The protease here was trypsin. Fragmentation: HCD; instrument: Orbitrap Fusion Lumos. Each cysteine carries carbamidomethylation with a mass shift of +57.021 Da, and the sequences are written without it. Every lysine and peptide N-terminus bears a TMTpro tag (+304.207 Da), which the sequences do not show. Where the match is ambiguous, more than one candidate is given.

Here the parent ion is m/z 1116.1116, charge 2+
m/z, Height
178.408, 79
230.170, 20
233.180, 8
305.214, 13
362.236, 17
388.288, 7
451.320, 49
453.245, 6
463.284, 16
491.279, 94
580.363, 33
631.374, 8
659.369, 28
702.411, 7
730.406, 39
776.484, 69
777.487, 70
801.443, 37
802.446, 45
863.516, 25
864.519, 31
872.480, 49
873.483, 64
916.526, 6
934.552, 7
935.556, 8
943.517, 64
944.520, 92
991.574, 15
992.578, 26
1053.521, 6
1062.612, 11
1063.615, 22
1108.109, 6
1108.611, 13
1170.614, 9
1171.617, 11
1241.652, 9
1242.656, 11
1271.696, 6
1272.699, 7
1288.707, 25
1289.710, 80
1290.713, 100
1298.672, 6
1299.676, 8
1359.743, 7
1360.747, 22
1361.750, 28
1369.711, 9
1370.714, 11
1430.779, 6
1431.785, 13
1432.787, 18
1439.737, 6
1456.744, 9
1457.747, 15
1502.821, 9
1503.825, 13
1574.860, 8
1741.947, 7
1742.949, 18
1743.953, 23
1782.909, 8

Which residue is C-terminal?
The residue is lysine (K).

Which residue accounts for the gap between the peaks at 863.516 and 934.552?
The step is 71.036; alanine (A) has residue mass 71.037 and matches it.

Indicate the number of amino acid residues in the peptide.
Residue count: 18.

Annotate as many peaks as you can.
{"y1": 451.32, "y2": 580.36, "y4": 776.48, "y5": 863.52, "y6": 934.55, "y7": 991.57, "y8": 1062.61, "y10": 1288.71, "y11": 1359.74, "y12": 1430.78, "b1": 362.24, "b2": 491.28, "b4": 659.37, "b5": 730.41, "b6": 801.44, "b7": 872.48, "b8": 943.52, "a2": 463.28, "a4": 631.37, "a5": 702.41, "int PAAAAA": 453.25, "whole tag": 305.21, "y6 13C": 935.56}

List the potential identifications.
GEPAAAAAPEAGASPVEK
Probability: 0.99
Competing matches: none in contention

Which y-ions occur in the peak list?
y1, y2, y4, y5, y6, y7, y8, y10, y11 and y12.